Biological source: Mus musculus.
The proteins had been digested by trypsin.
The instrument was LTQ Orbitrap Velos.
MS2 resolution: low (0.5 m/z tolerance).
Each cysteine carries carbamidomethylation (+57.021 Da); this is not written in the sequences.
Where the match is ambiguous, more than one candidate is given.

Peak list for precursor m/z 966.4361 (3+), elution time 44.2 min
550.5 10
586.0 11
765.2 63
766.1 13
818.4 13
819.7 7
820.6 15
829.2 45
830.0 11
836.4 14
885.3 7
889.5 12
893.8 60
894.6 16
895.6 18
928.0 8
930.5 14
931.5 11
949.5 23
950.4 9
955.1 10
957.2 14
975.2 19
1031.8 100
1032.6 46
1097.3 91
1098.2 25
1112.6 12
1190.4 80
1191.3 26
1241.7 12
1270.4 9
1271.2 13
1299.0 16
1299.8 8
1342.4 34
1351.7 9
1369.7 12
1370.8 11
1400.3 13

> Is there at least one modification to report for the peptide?
No, none.

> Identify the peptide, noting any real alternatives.
VDSGCWMLYEQPNFAGCQYFLRR - 0.99

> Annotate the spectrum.
550.5  y8^2
586.0  y9^2
765.2  y12^2
829.2  y13^2
893.8  y14^2
975.2  y15^2
1031.8  y16^2
1097.3  y17^2
1190.4  y18^2
1270.4  y19^2
1299.0  y20^2
1342.4  y21^2
836.4  b7
949.5  b8
1112.6  b9
1241.7  b10
1369.7  b11
818.4  b7-18
1351.7  b11-18
950.4  b8+i
1370.8  b11+i

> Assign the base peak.
The peak at m/z 1031.8 is assigned to y16^2, which represents the last 16 residues (LYEQPNFAGCQYFLRR), charge 2+.

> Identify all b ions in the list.
b7, b8, b9, b10 and b11.

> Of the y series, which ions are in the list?
y8, y9, y12, y13, y14, y15, y16, y17, y18, y19, y20 and y21.

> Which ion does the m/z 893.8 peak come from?
The signal at m/z 893.8 corresponds to y14^2, namely the last 14 residues (EQPNFAGCQYFLRR), charge 2+.